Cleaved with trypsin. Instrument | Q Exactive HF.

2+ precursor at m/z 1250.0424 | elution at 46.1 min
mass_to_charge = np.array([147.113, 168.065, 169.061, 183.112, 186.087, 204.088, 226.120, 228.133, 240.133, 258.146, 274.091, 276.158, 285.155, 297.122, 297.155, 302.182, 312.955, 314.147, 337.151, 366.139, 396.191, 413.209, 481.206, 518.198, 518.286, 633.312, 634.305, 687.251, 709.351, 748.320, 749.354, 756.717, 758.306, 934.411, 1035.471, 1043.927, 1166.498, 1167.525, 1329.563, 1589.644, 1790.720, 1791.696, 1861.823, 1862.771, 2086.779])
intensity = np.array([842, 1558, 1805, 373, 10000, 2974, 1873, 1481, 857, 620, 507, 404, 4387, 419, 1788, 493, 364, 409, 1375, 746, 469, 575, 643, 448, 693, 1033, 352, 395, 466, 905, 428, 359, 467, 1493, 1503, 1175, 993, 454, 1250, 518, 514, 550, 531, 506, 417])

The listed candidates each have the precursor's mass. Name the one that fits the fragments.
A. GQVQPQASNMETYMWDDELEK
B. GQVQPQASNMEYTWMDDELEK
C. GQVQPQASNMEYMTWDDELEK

Candidate C, GQVQPQASNMEYMTWDDELEK. Compare the matched b and y ions: 13 for A, 13 for B and 15 for C.

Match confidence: 0.99
Labelled peaks:
147.113 → y1
169.061 → b2-NH3
186.087 → b2
226.120 → internal QP
228.133 → internal QV
258.146 → y2-H2O
276.158 → y2
285.155 → b3
297.155 → internal PQA
396.191 → b4-NH3
413.209 → b4
518.286 → y4
633.312 → y5
709.351 → b7
934.411 → y7
1035.471 → y8
1043.927 → y17^2
1166.498 → y9
1329.563 → y10
1589.644 → y12
1790.720 → y14